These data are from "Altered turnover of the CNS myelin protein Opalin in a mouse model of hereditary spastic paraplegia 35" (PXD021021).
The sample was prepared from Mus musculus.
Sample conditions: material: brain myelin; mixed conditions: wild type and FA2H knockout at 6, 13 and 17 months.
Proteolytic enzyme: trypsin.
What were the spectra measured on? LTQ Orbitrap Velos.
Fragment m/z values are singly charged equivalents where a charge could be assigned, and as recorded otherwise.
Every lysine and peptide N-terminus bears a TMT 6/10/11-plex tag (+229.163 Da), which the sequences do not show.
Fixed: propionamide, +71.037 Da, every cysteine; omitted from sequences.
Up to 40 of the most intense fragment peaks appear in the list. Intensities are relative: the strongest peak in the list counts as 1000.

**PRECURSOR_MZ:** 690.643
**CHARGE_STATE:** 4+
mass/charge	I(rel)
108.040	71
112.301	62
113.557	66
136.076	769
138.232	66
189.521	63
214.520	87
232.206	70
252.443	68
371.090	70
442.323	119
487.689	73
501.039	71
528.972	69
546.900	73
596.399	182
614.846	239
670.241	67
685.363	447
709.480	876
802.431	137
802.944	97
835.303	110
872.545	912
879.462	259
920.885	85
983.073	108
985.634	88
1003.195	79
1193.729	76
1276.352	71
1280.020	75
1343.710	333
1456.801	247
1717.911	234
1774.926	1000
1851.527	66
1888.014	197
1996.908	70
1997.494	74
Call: VLPGLYLGNFIDAKDPDQLGR, probability 99%
Calculated monoisotopic mass: 2758.5423 Da | Bonds covered: 11 of 20 | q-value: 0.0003 | Protein: Dual specificity protein phosphatase 15 (Dusp15, Q8R4V2) | Protein positions: 8-28 | Order not shown by the fragments: V1-L2, P3-G4, A13-D15, P16-R21
Annotated peaks:
* 136.076 = Imm-Y
* 442.323 = b2
* 596.399 = b4
* 614.846 = y9²⁺
* 685.363 = y6
* 709.480 = b5
* 802.431 = y12²⁺
* 872.545 = b6
* 879.462 = y14-NH3²⁺
* 985.634 = b7
* 1343.710 = y10
* 1456.801 = y11
* 1717.911 = y13
* 1774.926 = y14
* 1888.014 = y15